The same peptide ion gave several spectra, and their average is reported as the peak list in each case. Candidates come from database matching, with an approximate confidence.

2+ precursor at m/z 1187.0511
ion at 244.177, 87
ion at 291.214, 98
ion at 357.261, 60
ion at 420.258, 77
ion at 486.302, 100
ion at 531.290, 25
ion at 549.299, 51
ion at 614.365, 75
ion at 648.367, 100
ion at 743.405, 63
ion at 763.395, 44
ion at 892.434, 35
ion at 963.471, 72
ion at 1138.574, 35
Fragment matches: 291.21 -> y1+ +K[+144.1021]; 420.26 -> y2+ +E; 549.30 -> y3+ +E; 648.37 -> y4+ +V; 763.40 -> y5+ +D; 892.43 -> y6+ +E; 963.47 -> y7+ +A; 244.18 -> b1+ +[+144.1021]-V; 357.26 -> b2+ +I; 486.30 -> b3+ +E; 614.37 -> b4+ +Q; 743.41 -> b5+ +E; 531.29 -> y3-H2O+
Candidate sequences:
1. [+144.1021]-VIEQEGS[+79.9663]NTEVAEDVEEK[+144.1021] (prob. 0.80)
2. [+144.1021]-VIEQEGSNT[+79.9663]EVAEDVEEK[+144.1021] (prob. 0.20)

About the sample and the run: Species of origin: Plasmodium falciparum. Fragment ions were generated by HCD.